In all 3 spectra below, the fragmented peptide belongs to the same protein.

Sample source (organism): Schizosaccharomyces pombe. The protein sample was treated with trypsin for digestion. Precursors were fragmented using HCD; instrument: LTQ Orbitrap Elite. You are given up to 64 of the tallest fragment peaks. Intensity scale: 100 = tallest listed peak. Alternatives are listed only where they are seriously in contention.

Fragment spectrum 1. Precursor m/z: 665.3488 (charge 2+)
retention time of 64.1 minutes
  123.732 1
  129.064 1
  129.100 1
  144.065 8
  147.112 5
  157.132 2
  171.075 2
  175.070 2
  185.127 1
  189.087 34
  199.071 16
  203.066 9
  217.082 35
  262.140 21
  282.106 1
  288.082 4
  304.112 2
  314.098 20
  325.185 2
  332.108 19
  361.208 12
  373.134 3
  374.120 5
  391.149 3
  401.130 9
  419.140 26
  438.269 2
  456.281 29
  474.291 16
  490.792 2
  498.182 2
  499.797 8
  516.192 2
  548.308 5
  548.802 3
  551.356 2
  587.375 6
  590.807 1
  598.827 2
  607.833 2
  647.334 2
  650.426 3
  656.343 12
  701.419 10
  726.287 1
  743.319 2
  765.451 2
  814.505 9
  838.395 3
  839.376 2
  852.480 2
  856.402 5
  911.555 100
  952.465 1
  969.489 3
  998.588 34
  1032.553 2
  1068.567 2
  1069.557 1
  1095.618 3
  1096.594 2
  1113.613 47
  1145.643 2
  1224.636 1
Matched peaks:
147.112 y(1)
262.140 y(2)
361.208 y(3)
474.291 y(4)
587.375 y(5)
701.419 y(6)
814.505 y(7)
911.555 y(8)
456.281 y(8)²⁺
998.588 y(9)
499.797 y(9)²⁺
1113.613 y(10)
607.833 y(11)²⁺
217.082 b(2)
332.108 b(3)
419.140 b(4)
516.192 b(5)
743.319 b(7)
856.402 b(8)
969.489 b(9)
129.100 y(1)-H2O
490.792 y(9)-H2O²⁺
1096.594 y(10)-NH3
548.308 y(10)-H2O²⁺
548.802 y(10)-NH3²⁺
598.827 y(11)-H2O²⁺
199.071 b(2)-H2O
314.098 b(3)-H2O
401.130 b(4)-H2O
498.182 b(5)-H2O
726.287 b(7)-NH3
838.395 b(8)-H2O
839.376 b(8)-NH3
952.465 b(9)-NH3
189.087 a(2)
304.112 a(3)
391.149 a(4)
656.343 precursor-H2O²⁺
175.070 internal DS-CO
203.066 internal DS
325.185 internal PLN
438.269 internal PLNI
551.356 internal PLNIL
650.426 internal PLNILV
First choice: DTDSPLNILVDK, 99%

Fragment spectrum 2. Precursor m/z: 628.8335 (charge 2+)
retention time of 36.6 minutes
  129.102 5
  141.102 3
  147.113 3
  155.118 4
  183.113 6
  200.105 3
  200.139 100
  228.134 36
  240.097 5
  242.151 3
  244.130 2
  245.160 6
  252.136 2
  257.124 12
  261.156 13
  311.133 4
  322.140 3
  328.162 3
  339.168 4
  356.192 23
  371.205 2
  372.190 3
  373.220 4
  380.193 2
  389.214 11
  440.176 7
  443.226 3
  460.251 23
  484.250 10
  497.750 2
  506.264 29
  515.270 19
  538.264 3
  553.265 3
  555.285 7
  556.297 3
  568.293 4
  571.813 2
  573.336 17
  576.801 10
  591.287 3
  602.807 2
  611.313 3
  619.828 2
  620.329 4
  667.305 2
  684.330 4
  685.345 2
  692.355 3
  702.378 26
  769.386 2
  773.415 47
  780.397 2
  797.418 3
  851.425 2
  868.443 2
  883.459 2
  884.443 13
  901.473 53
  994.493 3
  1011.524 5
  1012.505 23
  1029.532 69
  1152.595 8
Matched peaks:
147.113 y(1)
261.156 y(2)
389.214 y(3)
460.251 y(4)
573.336 y(5)
702.378 y(6)
773.415 y(7)
901.473 y(8)
1029.532 y(9)
515.270 y(9)²⁺
571.813 y(10)²⁺
228.134 b(2)
356.192 b(3)
484.250 b(4)
555.285 b(5)
684.330 b(6)
797.418 b(7)
129.102 y(1)-H2O
244.130 y(2)-NH3
371.205 y(3)-H2O
372.190 y(3)-NH3
443.226 y(4)-NH3
685.345 y(6)-NH3
883.459 y(8)-H2O
884.443 y(8)-NH3
1011.524 y(9)-H2O
1012.505 y(9)-NH3
506.264 y(9)-H2O²⁺
339.168 b(3)-NH3
538.264 b(5)-NH3
667.305 b(6)-NH3
851.425 b(8)-NH3
200.139 a(2)
619.828 precursor-H2O²⁺
200.105 internal QA
242.151 internal IQ
257.124 internal QQ
328.162 internal QQA
First choice: NIQQAELAQNK, 99%

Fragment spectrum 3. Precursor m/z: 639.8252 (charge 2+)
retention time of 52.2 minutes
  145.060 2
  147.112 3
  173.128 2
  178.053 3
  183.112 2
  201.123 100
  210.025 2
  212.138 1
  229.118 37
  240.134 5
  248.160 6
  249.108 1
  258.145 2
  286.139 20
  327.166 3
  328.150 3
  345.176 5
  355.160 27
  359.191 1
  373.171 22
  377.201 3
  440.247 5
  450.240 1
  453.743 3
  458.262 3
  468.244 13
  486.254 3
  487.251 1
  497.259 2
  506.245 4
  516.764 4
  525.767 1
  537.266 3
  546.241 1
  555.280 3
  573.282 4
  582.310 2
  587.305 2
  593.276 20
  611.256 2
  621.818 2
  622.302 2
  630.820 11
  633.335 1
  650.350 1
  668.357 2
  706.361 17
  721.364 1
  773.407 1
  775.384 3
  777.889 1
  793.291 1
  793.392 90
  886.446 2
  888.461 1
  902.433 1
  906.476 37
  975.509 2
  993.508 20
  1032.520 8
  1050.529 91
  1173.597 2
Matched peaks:
147.112 y(1)
248.160 y(2)
377.201 y(3)
506.245 y(4)
593.276 y(5)
706.361 y(6)
793.392 y(7)
906.476 y(8)
453.743 y(8)²⁺
993.508 y(9)
497.259 y(9)²⁺
1050.529 y(10)
525.767 y(10)²⁺
582.310 y(11)²⁺
229.118 b(2)
286.139 b(3)
373.171 b(4)
486.254 b(5)
573.282 b(6)
773.407 b(8)
359.191 y(3)-H2O
775.384 y(7)-H2O
888.461 y(8)-H2O
1032.520 y(10)-H2O
516.764 y(10)-H2O²⁺
355.160 b(4)-H2O
468.244 b(5)-H2O
555.280 b(6)-H2O
668.357 b(7)-H2O
201.123 a(2)
258.145 a(3)
345.176 a(4)
458.262 a(5)
630.820 precursor-H2O²⁺
145.060 internal GS
First choice: DLGSISLSEETK, 99%

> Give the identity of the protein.
GYF domain-containing protein mpd2 (mpd2, O36025).

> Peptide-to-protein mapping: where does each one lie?
DTDSPLNILVDK (317-328), DLGSISLSEETK (569-580), NIQQAELAQNK (756-766).

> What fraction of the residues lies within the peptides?
35 of 992 residues covered (4%).